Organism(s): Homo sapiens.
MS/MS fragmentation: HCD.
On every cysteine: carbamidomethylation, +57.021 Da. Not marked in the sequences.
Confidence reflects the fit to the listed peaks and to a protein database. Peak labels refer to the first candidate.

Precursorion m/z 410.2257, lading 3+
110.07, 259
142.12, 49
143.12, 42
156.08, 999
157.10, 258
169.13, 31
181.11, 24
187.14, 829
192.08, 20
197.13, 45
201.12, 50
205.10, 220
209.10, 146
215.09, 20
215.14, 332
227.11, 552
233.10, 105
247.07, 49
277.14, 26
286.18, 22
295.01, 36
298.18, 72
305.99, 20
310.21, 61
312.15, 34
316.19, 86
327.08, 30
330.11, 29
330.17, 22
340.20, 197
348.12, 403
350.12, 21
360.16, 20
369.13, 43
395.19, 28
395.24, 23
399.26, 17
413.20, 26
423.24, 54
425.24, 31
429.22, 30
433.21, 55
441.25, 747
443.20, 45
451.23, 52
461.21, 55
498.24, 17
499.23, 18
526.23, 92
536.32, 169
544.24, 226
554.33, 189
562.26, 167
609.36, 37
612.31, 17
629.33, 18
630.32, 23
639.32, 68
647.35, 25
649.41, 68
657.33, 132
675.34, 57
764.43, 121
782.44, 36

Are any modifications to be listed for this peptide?
No modifications to list.

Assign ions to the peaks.
* 156.08 = y1 +H
* 227.11 = y2 +A
* 340.20 = y3 +L
* 441.25 = y4 +T
* 554.33 = y5 +L
* 782.44 = y7 +DI
* 215.14 = b2 +TL
* 316.19 = b3 +T
* 562.26 = b5 +MD
* 675.34 = b6 +I
* 209.10 = y2-H2O
* 423.24 = y4-H2O
* 536.32 = y5-H2O
* 649.41 = y6-H2O
* 764.43 = y7-H2O
* 197.13 = b2-H2O
* 298.18 = b3-H2O
* 429.22 = b4-H2O
* 544.24 = b5-H2O
* 657.33 = b6-H2O
* 187.14 = a2
* 647.35 = a6
* 205.10 = int TM-CO
* 215.09 = int TM-H2O
* 233.10 = int TM
* 247.07 = int MD
* 286.18 = int TLA
* 330.11 = int TMD-H2O
* 348.12 = int TMD
* 360.16 = int MDI
* 399.26 = int LTLA
* 461.21 = int LTMD
* 110.07 = imm. H

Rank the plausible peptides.
  TLTMDILTLAH - 0.99

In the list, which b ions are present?
b2, b3, b5 and b6.